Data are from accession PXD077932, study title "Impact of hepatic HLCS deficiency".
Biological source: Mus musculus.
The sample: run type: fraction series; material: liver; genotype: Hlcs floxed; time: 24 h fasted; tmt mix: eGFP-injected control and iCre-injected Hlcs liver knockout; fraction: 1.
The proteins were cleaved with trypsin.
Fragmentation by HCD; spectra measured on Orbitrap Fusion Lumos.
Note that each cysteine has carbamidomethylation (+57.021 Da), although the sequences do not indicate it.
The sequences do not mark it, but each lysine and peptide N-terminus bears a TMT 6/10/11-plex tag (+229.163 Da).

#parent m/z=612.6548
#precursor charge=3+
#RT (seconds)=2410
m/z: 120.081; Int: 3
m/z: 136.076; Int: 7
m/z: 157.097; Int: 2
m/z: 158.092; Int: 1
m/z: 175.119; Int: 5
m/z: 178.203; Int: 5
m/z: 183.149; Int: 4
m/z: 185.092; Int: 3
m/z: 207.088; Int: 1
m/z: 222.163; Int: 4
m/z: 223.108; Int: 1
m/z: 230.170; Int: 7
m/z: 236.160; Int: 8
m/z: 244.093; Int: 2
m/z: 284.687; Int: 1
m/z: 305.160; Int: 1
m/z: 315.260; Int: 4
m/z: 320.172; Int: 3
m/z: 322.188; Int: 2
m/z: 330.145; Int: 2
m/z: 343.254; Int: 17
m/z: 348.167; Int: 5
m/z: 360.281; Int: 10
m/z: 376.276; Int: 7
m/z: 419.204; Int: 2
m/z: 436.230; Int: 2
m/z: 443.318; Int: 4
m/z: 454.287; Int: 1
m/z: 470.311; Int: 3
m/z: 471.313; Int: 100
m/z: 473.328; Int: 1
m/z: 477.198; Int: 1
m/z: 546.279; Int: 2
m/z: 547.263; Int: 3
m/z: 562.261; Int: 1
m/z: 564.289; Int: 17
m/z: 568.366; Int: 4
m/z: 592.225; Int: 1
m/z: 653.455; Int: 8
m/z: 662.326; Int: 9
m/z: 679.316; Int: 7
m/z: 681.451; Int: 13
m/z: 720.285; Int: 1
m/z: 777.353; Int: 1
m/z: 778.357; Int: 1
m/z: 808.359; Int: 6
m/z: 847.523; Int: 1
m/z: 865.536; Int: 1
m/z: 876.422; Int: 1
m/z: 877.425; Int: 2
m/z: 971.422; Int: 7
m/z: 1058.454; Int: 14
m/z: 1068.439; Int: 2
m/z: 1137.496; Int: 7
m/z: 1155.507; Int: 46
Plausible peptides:
1) IQPLPSYEDQNFR	0.99
Formula: C80[13C]4H127N20[15N]O25
Share of listed intensity explained: 81%
Cleavages seen: 12 of 12
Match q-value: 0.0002
Observed mass: 1834.943 Da
Order not fixed by the main ion series: none
Identified fragments: 175.119 (y1) | 322.188 (y2) | 436.230 (y3) | 564.289 (y4) | 679.316 (y5) | 808.359 (y6) | 971.422 (y7) | 1058.454 (y8) | 1155.507 (y9) | 343.254 (b1) | 471.313 (b2) | 568.366 (b3) | 681.451 (b4) | 865.536 (b6) | 158.092 (y1-NH3) | 305.160 (y2-NH3) | 419.204 (y3-NH3) | 546.279 (y4-H2O) | 547.263 (y4-NH3) | 1137.496 (y9-H2O) | 454.287 (b2-NH3) | 847.523 (b6-H2O) | 315.260 (a1) | 443.318 (a2) | 653.455 (a4) | 157.097 (internal PS-CO) | 185.092 (internal PS) | 244.093 (internal DQ) | 477.198 (internal PSYE) | 592.225 (internal PSYED) | 720.285 (internal PSYEDQ) | 120.081 (F immonium) | 136.076 (Y immonium) | 230.170 (intact tag)